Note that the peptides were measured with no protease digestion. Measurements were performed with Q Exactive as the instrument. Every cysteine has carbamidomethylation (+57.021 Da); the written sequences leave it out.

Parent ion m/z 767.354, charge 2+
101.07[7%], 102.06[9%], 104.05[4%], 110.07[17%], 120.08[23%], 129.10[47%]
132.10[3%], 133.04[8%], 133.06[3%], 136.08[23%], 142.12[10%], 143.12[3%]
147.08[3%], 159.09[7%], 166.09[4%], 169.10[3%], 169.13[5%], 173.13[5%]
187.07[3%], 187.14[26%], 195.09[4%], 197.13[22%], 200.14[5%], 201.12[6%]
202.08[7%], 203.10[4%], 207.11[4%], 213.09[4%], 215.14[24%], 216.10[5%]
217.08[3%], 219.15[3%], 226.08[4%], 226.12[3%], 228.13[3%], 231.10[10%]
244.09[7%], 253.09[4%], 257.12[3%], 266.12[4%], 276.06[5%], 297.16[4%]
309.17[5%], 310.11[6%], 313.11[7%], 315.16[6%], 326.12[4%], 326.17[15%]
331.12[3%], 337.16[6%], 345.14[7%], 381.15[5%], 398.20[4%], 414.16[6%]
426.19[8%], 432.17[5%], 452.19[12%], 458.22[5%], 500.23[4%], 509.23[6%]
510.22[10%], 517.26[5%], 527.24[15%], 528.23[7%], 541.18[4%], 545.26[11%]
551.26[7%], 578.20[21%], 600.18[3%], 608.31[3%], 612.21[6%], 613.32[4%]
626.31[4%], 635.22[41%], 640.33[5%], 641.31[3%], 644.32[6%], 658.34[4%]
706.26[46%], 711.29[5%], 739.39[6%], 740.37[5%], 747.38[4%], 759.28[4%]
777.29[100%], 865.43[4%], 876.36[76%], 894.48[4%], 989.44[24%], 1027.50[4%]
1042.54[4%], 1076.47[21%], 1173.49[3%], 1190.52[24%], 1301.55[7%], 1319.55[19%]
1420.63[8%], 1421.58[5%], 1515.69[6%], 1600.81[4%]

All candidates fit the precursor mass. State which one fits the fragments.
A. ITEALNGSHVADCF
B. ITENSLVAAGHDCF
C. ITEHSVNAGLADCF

Answer: B

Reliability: 0.99
Fragment assignments: y1 at 166.09 | y2 at 326.12 | y4 at 578.20 | y5 at 635.22 | y6 at 706.26 | y7 at 777.29 | y8 at 876.36 | y9 at 989.44 | y10 at 1076.47 | y11 at 1190.52 | y12 at 1319.55 | y13 at 1420.63 | b2 at 215.14 | b4 at 458.22 | b5 at 545.26 | b6 at 658.34 | y7-H2O at 759.28 | y11-NH3 at 1173.49 | y12-H2O at 1301.55 | b2-H2O at 197.13 | b3-H2O at 326.17 | b5-H2O at 527.24 | b5-NH3 at 528.23 | b6-H2O at 640.33 | b6-NH3 at 641.31 | b7-H2O at 739.39 | a2 at 187.14 | a5 at 517.26 | int SL-CO at 173.13 | int GH at 195.09 | int SL at 201.12 | int NS at 202.08 | int TE-CO at 203.10 | int TE-H2O at 213.09 | int EN-CO at 216.10 | int EN-H2O at 226.08 | int TE at 231.10 | int EN at 244.09 | int HD at 253.09 | int AGH at 266.12 | int DC at 276.06 | int NSL-H2O at 297.16 | int GHD at 310.11 | int ENS-H2O at 313.11 | int NSL at 315.16 | int ENS at 331.12 | int AAGH at 337.16 | int TEN at 345.14 | int AGHD at 381.15 | int TENS at 432.17 | E immonium at 102.06 | H immonium at 110.07 | F immonium at 120.08 | C(cam) immonium at 133.04